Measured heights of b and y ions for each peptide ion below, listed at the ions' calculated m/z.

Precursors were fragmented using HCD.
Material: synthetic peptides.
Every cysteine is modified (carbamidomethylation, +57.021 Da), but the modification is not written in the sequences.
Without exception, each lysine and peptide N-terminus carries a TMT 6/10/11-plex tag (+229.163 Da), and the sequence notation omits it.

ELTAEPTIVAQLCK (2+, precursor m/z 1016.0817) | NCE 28
m/z:773.42 rel:100 label:b5
m/z:1258.74 rel:77 label:y9
m/z:573.34 rel:26 label:b3
m/z:644.38 rel:26 label:b4
m/z:848.49 rel:23 label:y5
m/z:359.21 rel:21 label:b1
m/z:472.30 rel:21 label:b2
m/z:947.55 rel:21 label:y6
m/z:376.28 rel:18 label:y1
m/z:1387.78 rel:18 label:y10
m/z:536.31 rel:15 label:y2
m/z:649.39 rel:15 label:y3
m/z:1084.61 rel:15 label:b8
m/z:777.45 rel:13 label:y4
m/z:1183.68 rel:10 label:b9
m/z:1458.82 rel:10 label:y11
m/z:971.52 rel:8 label:b7
m/z:1254.71 rel:8 label:b10
m/z:1382.77 rel:8 label:b11
m/z:1559.87 rel:8 label:y12
m/z:1060.64 rel:5 label:y7
m/z:1495.86 rel:5 label:b12
m/z:629.87 rel:3 label:y9(2+)
m/z:1161.69 rel:3 label:y8
m/z:1672.95 rel:3 label:y13

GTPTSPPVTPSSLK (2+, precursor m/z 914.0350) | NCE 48
m/z:388.24 rel:100 label:b2
m/z:287.19 rel:83 label:b1
m/z:376.28 rel:55 label:y1
m/z:760.48 rel:30 label:y5
m/z:586.34 rel:24 label:b4
m/z:673.37 rel:21 label:b5
m/z:489.36 rel:15 label:y2
m/z:576.39 rel:13 label:y3
m/z:663.42 rel:9 label:y4
m/z:861.52 rel:6 label:y6
m/z:485.29 rel:2 label:b3
m/z:1057.65 rel:2 label:y8
m/z:1154.70 rel:2 label:y9

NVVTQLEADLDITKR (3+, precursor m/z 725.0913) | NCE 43
m/z:373.76 rel:100 label:y4(2+)
m/z:344.21 rel:81 label:b1
m/z:443.28 rel:77 label:b2
m/z:487.81 rel:59 label:y6(2+)
m/z:542.35 rel:53 label:b3
m/z:175.12 rel:39 label:y1
m/z:771.46 rel:27 label:b5
m/z:643.40 rel:23 label:b4
m/z:746.51 rel:15 label:y4
m/z:580.85 rel:10 label:y8(2+)
m/z:974.62 rel:10 label:y6
m/z:317.22 rel:8 label:y3(2+)
m/z:884.54 rel:8 label:b6
m/z:816.46 rel:7 label:y12(2+)
m/z:431.27 rel:6 label:y5(2+)
m/z:861.54 rel:6 label:y5
m/z:1013.58 rel:6 label:b7
m/z:1160.68 rel:6 label:y8
m/z:633.42 rel:5 label:y3
m/z:1199.65 rel:5 label:b9
m/z:1289.73 rel:5 label:y9
m/z:266.69 rel:4 label:y2(2+)
m/z:645.37 rel:4 label:y9(2+)
m/z:1089.65 rel:4 label:y7
m/z:532.38 rel:3 label:y2
m/z:545.33 rel:3 label:y7(2+)
m/z:701.91 rel:3 label:y10(2+)
m/z:866.00 rel:3 label:y13(2+)
m/z:1402.81 rel:3 label:y10
m/z:765.94 rel:2 label:y11(2+)
m/z:915.53 rel:2 label:y14(2+)
m/z:1000.08 rel:2 label:b14(2+)
m/z:1427.76 rel:1 label:b11

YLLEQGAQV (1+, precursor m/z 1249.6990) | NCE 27
m/z:748.44 rel:100 label:b4
m/z:1004.56 rel:97 label:b7
m/z:876.50 rel:96 label:b5
m/z:1132.62 rel:93 label:b8
m/z:619.40 rel:69 label:b3
m/z:933.52 rel:56 label:b6
m/z:506.32 rel:52 label:b2
m/z:393.23 rel:30 label:b1
m/z:502.26 rel:7 label:y5
m/z:857.47 rel:7 label:y8
m/z:631.30 rel:3 label:y6
m/z:744.39 rel:3 label:y7

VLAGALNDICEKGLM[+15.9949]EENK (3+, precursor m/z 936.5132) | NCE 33
m/z:329.24 rel:100 label:b1
m/z:442.32 rel:62 label:b2
m/z:513.36 rel:50 label:b3
m/z:912.98 rel:50 label:y11(2+)
m/z:872.00 rel:38 label:b12(2+)
m/z:983.57 rel:38 label:b8
m/z:376.28 rel:25 label:y1
m/z:490.32 rel:25 label:y2
m/z:619.36 rel:25 label:y3
m/z:641.42 rel:25 label:b5
m/z:711.90 rel:25 label:y8(2+)
m/z:900.51 rel:25 label:b13(2+)
m/z:957.05 rel:25 label:b14(2+)
m/z:570.38 rel:12 label:b4
m/z:754.50 rel:12 label:b6
m/z:856.44 rel:12 label:y10(2+)
m/z:1148.09 rel:12 label:y16(2+)
m/z:1183.61 rel:12 label:y17(2+)
m/z:1240.15 rel:12 label:y18(2+)

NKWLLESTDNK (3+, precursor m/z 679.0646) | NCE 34
m/z:500.82 rel:100 label:b4(2+)
m/z:621.88 rel:83 label:b6(2+)
m/z:557.36 rel:68 label:b5(2+)
m/z:490.32 rel:60 label:y2
m/z:444.28 rel:53 label:b3(2+)
m/z:793.43 rel:42 label:y5
m/z:773.44 rel:39 label:b9(2+)
m/z:665.40 rel:29 label:b7(2+)
m/z:922.47 rel:28 label:y6
m/z:605.35 rel:23 label:y3
m/z:351.24 rel:21 label:b2(2+)
m/z:706.39 rel:21 label:y4
m/z:1035.55 rel:20 label:y7
m/z:376.28 rel:15 label:y1
m/z:715.92 rel:8 label:b8(2+)
m/z:344.21 rel:7 label:b1
m/z:846.49 rel:7 label:y10(2+)
m/z:1000.63 rel:6 label:b4
m/z:830.46 rel:5 label:b10(2+)
m/z:1148.64 rel:5 label:y8
m/z:701.47 rel:4 label:b2
m/z:887.55 rel:3 label:b3
m/z:1113.72 rel:3 label:b5
m/z:1334.72 rel:3 label:y9
m/z:1242.76 rel:2 label:b6

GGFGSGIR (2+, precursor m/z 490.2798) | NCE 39
m/z:692.36 rel:100 label:b6
m/z:175.12 rel:79 label:y1
m/z:693.37 rel:36 label:y7
m/z:635.34 rel:28 label:b5
m/z:805.44 rel:23 label:b7
m/z:548.30 rel:22 label:b4
m/z:491.28 rel:18 label:b3
m/z:344.21 rel:10 label:b2
m/z:489.28 rel:10 label:y5
m/z:636.35 rel:10 label:y6
m/z:345.22 rel:5 label:y3
m/z:288.20 rel:4 label:y2
m/z:432.26 rel:4 label:y4

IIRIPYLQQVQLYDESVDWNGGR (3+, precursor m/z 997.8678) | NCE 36
m/z:677.92 rel:100 label:b9(2+)
m/z:589.28 rel:94 label:y5
m/z:791.49 rel:81 label:b11(2+)
m/z:1297.54 rel:52 label:y11
m/z:727.46 rel:43 label:b10(2+)
m/z:613.89 rel:39 label:b8(2+)
m/z:1019.45 rel:39 label:y9
m/z:1134.48 rel:39 label:y10
m/z:1410.63 rel:27 label:y12
m/z:848.03 rel:26 label:b12(2+)
m/z:890.41 rel:24 label:y8
m/z:704.31 rel:19 label:y6
m/z:987.07 rel:17 label:b14(2+)
m/z:1226.78 rel:17 label:b8
m/z:1538.69 rel:14 label:y13
m/z:343.25 rel:13 label:b1
m/z:1354.84 rel:13 label:b9
m/z:549.87 rel:11 label:b7(2+)
m/z:175.12 rel:10 label:y1
m/z:493.32 rel:10 label:b6(2+)
m/z:1098.72 rel:10 label:b7
m/z:1202.16 rel:9 label:b18(2+)
m/z:612.44 rel:8 label:b3
m/z:929.56 rel:8 label:b13(2+)
m/z:1453.91 rel:8 label:b10
m/z:289.16 rel:7 label:y3
m/z:306.72 rel:7 label:b3(2+)
m/z:403.20 rel:7 label:y4
m/z:725.52 rel:7 label:b4
m/z:985.64 rel:7 label:b6
m/z:1051.60 rel:7 label:b15(2+)
m/z:803.38 rel:6 label:y7
m/z:1637.76 rel:6 label:y14
m/z:1095.11 rel:5 label:b16(2+)
m/z:456.34 rel:4 label:b2
m/z:1325.17 rel:4 label:y22(2+)
m/z:411.79 rel:3 label:b5(2+)
m/z:1409.24 rel:3 label:b22(2+)
m/z:1581.97 rel:3 label:b11
m/z:232.14 rel:2 label:y2
m/z:363.27 rel:2 label:b4(2+)

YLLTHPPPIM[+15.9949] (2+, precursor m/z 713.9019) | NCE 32
m/z:570.30 rel:100 label:y5
m/z:857.51 rel:78 label:b5
m/z:720.45 rel:71 label:b4
m/z:473.24 rel:40 label:y4
m/z:619.40 rel:24 label:b3
m/z:429.26 rel:18 label:b5(2+)
m/z:376.19 rel:12 label:y3
m/z:631.38 rel:11 label:b9(2+)
m/z:393.23 rel:7 label:b1
m/z:477.78 rel:7 label:b6(2+)
m/z:166.05 rel:3 label:y1
m/z:526.31 rel:3 label:b7(2+)
m/z:954.56 rel:3 label:b6
m/z:279.14 rel:1 label:y2
m/z:707.35 rel:1 label:y6
m/z:1034.57 rel:1 label:y9

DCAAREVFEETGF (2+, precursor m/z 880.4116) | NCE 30
m/z:718.84 rel:100 label:b10(2+)
m/z:769.36 rel:77 label:b11(2+)
m/z:654.32 rel:69 label:b9(2+)
m/z:797.87 rel:63 label:b12(2+)
m/z:345.20 rel:42 label:b1
m/z:516.26 rel:21 label:b7(2+)
m/z:223.11 rel:20 label:y2
m/z:1415.63 rel:19 label:y12
m/z:166.09 rel:18 label:y1
m/z:324.16 rel:17 label:y3
m/z:589.79 rel:16 label:b8(2+)
m/z:466.73 rel:15 label:b6(2+)
m/z:505.23 rel:11 label:b2
m/z:576.26 rel:8 label:b3
m/z:1031.51 rel:8 label:b7
m/z:1178.58 rel:8 label:b8
m/z:1436.67 rel:8 label:b10
m/z:1307.63 rel:7 label:b9
m/z:647.30 rel:5 label:b4
m/z:932.45 rel:5 label:b6
m/z:1255.60 rel:5 label:y11
m/z:1184.56 rel:4 label:y10
m/z:453.20 rel:3 label:y4
m/z:729.31 rel:3 label:y6
m/z:803.40 rel:3 label:b5
m/z:1113.52 rel:3 label:y9
m/z:582.24 rel:2 label:y5

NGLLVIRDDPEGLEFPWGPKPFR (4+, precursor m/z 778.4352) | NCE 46
m/z:613.36 rel:100 label:b9(2+)
m/z:627.40 rel:67 label:b4
m/z:514.32 rel:58 label:b3
m/z:726.47 rel:35 label:b5
m/z:401.23 rel:30 label:b2
m/z:175.12 rel:26 label:y1
m/z:754.92 rel:25 label:b12(2+)
m/z:555.85 rel:24 label:b8(2+)
m/z:1213.70 rel:23 label:y8
m/z:419.24 rel:21 label:y3
m/z:607.36 rel:19 label:y8(2+)
m/z:344.21 rel:17 label:b1
m/z:930.57 rel:17 label:y6
m/z:875.98 rel:12 label:b14(2+)
m/z:873.55 rel:10 label:y5
m/z:811.46 rel:9 label:b13(2+)
m/z:1116.65 rel:9 label:y7
m/z:839.56 rel:8 label:b6
m/z:465.79 rel:7 label:y6(2+)
m/z:680.89 rel:7 label:y9(2+)
m/z:498.33 rel:6 label:b7(2+)
m/z:1360.77 rel:5 label:y9
m/z:437.28 rel:4 label:y5(2+)
m/z:558.83 rel:4 label:y7(2+)
m/z:661.89 rel:4 label:b10(2+)
m/z:943.51 rel:4 label:y14(2+)
m/z:1225.71 rel:4 label:b9
m/z:830.46 rel:2 label:y12(2+)
m/z:949.51 rel:2 label:b15(2+)
m/z:979.54 rel:2 label:b22(3+)
m/z:1489.82 rel:2 label:y10
m/z:322.19 rel:1 label:y2
m/z:745.41 rel:1 label:y10(2+)
m/z:1659.92 rel:1 label:y12

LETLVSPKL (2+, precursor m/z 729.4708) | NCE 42
m/z:586.41 rel:100 label:y3
m/z:673.44 rel:73 label:y4
m/z:686.43 rel:71 label:b4
m/z:573.34 rel:63 label:b3
m/z:472.30 rel:56 label:b2
m/z:785.50 rel:53 label:b5
m/z:343.25 rel:39 label:b1
m/z:872.53 rel:32 label:b6
m/z:772.51 rel:23 label:y5
m/z:663.92 rel:12 label:b8(2+)
m/z:986.64 rel:12 label:y7
m/z:489.36 rel:10 label:y2
m/z:885.60 rel:8 label:y6
m/z:1115.69 rel:8 label:y8
m/z:493.83 rel:5 label:y7(2+)
m/z:132.10 rel:2 label:y1

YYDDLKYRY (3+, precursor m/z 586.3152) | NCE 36
m/z:786.35 rel:100 label:b4
m/z:486.30 rel:96 label:y5(2+)
m/z:628.85 rel:68 label:b6(2+)
m/z:671.32 rel:64 label:b3
m/z:543.81 rel:54 label:y6(2+)
m/z:682.86 rel:26 label:y8(2+)
m/z:710.38 rel:26 label:b7(2+)
m/z:393.23 rel:22 label:b1
m/z:556.30 rel:14 label:b2
m/z:601.32 rel:13 label:y7(2+)
m/z:338.18 rel:6 label:y2
m/z:501.25 rel:6 label:y3
m/z:899.43 rel:6 label:b5
m/z:182.08 rel:4 label:y1
m/z:1201.64 rel:4 label:y7
m/z:1364.70 rel:4 label:y8
m/z:858.50 rel:3 label:y4
m/z:429.76 rel:2 label:y4(2+)
m/z:971.59 rel:2 label:y5
m/z:1086.61 rel:2 label:y6